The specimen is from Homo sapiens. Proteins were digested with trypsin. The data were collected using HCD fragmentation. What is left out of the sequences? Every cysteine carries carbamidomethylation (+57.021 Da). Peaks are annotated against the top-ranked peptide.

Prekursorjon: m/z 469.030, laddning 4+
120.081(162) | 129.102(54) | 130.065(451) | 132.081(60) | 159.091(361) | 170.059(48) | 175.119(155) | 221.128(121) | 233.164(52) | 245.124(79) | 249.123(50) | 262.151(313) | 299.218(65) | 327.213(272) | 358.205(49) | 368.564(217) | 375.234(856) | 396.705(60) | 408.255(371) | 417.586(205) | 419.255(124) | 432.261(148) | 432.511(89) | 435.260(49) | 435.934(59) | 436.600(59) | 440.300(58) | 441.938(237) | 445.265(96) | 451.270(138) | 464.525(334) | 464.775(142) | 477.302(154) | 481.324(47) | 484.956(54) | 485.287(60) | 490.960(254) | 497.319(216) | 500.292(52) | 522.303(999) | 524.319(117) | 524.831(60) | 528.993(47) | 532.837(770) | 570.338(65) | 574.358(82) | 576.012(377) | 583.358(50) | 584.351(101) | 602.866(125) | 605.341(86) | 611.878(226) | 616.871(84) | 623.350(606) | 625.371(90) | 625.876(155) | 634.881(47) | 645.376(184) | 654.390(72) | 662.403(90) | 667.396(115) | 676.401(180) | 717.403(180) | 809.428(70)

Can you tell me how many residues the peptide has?
It has 16 residues.

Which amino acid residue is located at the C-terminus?
R (arginine).

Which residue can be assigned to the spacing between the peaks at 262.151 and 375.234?
A residue mass of 113.084, that of leucine or isoleucine (L/I), matches the observed gap of 113.083.

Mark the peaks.
y1 +R 175.12; y2 +S 262.15; y3 +L 375.23; y4 +F 522.30; y5 +T 623.35; y6 +W 809.43; y10(2+) 645.38; y12(2+) +GS 717.40; b3 +RAV 327.21; b4 +L 440.30; b5 +G 497.32; b6 +S 584.35; b8(2+) +PR 419.26; b10(2+) +VK 532.84; b11(2+) +W 625.88; b11(3+) 417.59; b12(2+) +T 676.40; b12(3+) 451.27; b13(3+) +F 500.29; y2-NH3 245.12; y3-NH3 358.21; y5-H2O 605.34; y6-NH3(2+) 396.71; b10-NH3(2+) 524.32; b11-H2O(2+) 616.87; b12-H2O(2+) 667.40; a3 299.22; precursor-H2O(4+) 464.53; precursor-NH3(4+) 464.78; int TF-CO 221.13; int TF 249.12; int PRVK 481.32; imm. F 120.08; imm. W 159.09

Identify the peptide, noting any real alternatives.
{"RAVLGSPRVKWTFLSR": "99%"}

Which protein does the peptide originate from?
Brevican core protein (BCAN, Q96GW7), residues 69 to 84.

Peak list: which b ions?
b3, b4, b5, b6, b8, b10, b11, b12 and b13.